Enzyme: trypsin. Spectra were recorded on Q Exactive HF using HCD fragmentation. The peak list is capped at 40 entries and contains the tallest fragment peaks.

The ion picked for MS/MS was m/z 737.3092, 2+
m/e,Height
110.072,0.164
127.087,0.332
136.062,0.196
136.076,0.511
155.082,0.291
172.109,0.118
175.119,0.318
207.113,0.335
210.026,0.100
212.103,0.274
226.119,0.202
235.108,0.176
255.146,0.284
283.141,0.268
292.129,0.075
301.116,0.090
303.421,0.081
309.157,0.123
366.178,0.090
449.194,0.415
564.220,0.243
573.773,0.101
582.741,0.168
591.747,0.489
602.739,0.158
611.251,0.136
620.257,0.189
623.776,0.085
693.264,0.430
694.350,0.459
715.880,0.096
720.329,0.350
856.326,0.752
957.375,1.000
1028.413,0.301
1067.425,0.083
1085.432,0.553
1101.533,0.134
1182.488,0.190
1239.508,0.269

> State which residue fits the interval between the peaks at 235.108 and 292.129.
Gap: 57.021 | Match: glycine (G) | Residue mass: 57.021

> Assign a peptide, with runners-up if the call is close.
YAGPGATYEDNC[+57.0215]R
Confidence in the match: 99%
Runners-up: none close

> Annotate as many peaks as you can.
127.087 is int(GP-28), 136.076 is immonium Y, 155.082 is int(GP), 175.119 is y1, 207.113 is a2, 212.103 is int(GPG), 226.119 is int(AGP), 235.108 is b2, 283.141 is int(AGPG), 292.129 is b3, 449.194 is y3, 564.220 is y4, 582.741 is y10-18(2+), 591.747 is y10(2+), 611.251 is y11-18(2+), 620.257 is y11(2+), 693.264 is y5, 856.326 is y6, 957.375 is y7, 1028.413 is y8, 1067.425 is y9-18, 1085.432 is y9, 1182.488 is y10, 1239.508 is y11

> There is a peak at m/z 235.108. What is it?
m/z 235.108 = b2; the first 2 residues (YA), charge 1+.

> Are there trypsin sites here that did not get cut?
There are none.

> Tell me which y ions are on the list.
y1, y3, y4, y5, y6, y7, y8, y9, y10 and y11.

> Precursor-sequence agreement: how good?
The calculated m/z is 737.3068, so the error is +3.3 ppm.